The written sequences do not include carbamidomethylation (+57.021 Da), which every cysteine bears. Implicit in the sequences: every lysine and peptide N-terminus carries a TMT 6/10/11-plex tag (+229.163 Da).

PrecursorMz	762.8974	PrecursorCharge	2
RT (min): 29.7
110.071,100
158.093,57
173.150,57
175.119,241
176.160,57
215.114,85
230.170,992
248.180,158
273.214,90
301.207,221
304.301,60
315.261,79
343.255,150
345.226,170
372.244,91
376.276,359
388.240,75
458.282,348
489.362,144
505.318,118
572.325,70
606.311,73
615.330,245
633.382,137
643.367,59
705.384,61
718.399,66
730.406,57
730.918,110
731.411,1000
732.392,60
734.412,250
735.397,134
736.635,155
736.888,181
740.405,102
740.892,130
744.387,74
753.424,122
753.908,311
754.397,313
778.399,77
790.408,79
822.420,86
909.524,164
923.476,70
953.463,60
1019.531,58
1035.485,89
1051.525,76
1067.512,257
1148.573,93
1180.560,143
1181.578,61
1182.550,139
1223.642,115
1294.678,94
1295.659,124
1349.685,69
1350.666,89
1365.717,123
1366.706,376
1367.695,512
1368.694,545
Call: LDNYSTQELGR
P(correct): 99%
Theoretical neutral mass: 1523.7783 Da | Precursor error: +1.3 ppm | Matched intensity: 31% | Protein: 5'-nucleotidase (Nt5e, P21588) | Residues: 333-343 | Taxon: Rattus norvegicus | Neutral mass: 1523.780 Da | Stretches of unproven order: L9-G10
Peak annotations: [(175.119, "y1"), (345.226, "y3"), (790.408, "y7"), (953.463, "y8"), (1067.512, "y9"), (1182.550, "y10"), (343.255, "b1"), (458.282, "b2"), (572.325, "b3"), (735.397, "b4"), (822.420, "b5"), (923.476, "b6"), (1051.525, "b7"), (1180.560, "b8"), (1350.666, "b10"), (158.093, "y1-NH3"), (215.114, "y2-NH3"), (315.261, "a1"), (230.170, "intact tag")]

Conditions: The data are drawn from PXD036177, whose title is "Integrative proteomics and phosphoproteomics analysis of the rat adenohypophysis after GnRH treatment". Biological source: Rattus norvegicus. Digestion enzyme: trypsin. Mass spectrometer: Q Exactive HF. Fragmentation method: HCD.